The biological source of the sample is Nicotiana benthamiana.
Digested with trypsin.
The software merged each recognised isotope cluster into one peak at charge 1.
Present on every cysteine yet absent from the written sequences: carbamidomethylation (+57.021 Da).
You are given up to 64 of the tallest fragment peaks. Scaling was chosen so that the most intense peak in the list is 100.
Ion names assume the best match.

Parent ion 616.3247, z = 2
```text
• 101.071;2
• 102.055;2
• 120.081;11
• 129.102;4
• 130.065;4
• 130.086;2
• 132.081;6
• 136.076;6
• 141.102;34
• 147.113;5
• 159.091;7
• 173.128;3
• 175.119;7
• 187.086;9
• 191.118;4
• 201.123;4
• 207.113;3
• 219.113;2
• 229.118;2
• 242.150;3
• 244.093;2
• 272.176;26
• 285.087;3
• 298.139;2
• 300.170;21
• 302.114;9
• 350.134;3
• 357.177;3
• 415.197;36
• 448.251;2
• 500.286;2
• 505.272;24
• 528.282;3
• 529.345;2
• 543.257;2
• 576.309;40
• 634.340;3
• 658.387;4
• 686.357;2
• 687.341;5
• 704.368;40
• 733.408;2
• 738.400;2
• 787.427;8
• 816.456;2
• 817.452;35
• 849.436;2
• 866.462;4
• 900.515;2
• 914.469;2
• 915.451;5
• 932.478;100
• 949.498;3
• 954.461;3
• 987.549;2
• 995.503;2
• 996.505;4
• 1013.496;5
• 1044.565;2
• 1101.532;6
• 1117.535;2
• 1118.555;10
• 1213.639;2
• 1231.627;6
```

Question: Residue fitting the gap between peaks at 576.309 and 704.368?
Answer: Measured gap 128.059 versus residue mass 128.059: a match to glutamine (Q).

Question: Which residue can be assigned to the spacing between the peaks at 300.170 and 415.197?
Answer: For a gap of 115.027, the match is aspartate (D), with residue mass 115.027.

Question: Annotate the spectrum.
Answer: y(9) (932.48), y(6) (576.31), y(7) (704.37), b(3) (415.20), y(8) (817.45), a(2) (272.18), y(5) (505.27), b(2) (300.17), y(10) (1118.56), int WD (302.11), immonium W (159.09), y(1) (175.12), y(10)-NH3 (1101.53), y(9)-NH3 (915.45), y(7)-NH3 (687.34), int DL-CO (201.12), int DLQ (357.18), b(4) (528.28), int LQ (242.15), int DL (229.12), int WDLQ (543.26), immonium Q (101.07), y(7)-H2O (686.36), a(4) (500.29), y(4) (448.25), y(9)-H2O (914.47)

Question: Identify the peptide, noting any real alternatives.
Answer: LWDLQAGTTAR, 0.99